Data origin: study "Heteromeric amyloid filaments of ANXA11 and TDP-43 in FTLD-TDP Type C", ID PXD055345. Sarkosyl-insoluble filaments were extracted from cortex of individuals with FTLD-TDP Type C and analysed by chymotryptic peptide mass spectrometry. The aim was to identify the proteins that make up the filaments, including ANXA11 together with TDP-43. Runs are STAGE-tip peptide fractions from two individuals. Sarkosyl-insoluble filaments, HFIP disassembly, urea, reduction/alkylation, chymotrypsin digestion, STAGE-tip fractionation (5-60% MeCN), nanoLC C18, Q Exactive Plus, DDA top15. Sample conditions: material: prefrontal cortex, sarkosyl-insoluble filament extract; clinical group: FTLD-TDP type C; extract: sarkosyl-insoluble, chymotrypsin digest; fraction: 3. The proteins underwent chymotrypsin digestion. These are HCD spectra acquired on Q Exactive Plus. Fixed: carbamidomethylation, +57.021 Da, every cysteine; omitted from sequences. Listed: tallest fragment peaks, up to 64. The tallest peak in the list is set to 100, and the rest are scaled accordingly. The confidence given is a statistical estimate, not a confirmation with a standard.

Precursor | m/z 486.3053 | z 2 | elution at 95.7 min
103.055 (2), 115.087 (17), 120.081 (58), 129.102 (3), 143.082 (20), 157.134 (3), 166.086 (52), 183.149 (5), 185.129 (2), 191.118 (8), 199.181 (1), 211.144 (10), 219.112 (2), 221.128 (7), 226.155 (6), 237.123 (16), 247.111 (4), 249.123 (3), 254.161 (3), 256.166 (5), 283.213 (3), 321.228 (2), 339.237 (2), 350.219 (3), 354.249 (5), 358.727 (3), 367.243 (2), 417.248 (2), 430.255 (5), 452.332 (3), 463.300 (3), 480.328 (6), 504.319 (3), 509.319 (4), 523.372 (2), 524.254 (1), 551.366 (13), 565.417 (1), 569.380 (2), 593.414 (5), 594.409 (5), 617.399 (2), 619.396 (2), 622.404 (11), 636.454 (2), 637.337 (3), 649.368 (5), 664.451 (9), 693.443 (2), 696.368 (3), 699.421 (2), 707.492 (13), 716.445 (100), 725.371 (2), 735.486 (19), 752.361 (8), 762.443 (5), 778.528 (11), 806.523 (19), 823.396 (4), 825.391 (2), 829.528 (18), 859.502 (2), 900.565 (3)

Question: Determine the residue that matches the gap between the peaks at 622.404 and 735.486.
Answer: The gap amounts to 113.082; the matching residue is leucine or isoleucine (L/I) at residue mass 113.084.

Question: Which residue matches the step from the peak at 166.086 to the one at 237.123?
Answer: For a gap of 71.037, the match is alanine (A), with residue mass 71.037.

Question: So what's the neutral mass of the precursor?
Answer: The value is 970.596 Da, the product of (m/z − 1.00728) and 2.

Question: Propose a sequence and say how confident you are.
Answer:
- AALPRLIAF, 0.99

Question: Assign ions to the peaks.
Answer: 115.087 -> a2 | 120.081 -> immonium F | 143.082 -> b2 | 157.134 -> internal-AL-CO | 166.086 -> y1 | 183.149 -> internal-LP-CO | 185.129 -> internal-AL | 211.144 -> internal-LP | 219.112 -> y2-H2O | 237.123 -> y2 | 254.161 -> internal-PR | 256.166 -> b3 | 358.727 -> y6++ | 367.243 -> internal-LPR | 480.328 -> internal-LPRL | 509.319 -> b5 | 551.366 -> internal-PRLIA | 594.409 -> a6 | 619.396 -> y5 | 622.404 -> b6 | 699.421 -> y6-NH3 | 707.492 -> a7 | 716.445 -> y6 | 735.486 -> b7 | 778.528 -> a8 | 806.523 -> b8 | 829.528 -> y7 | 900.565 -> y8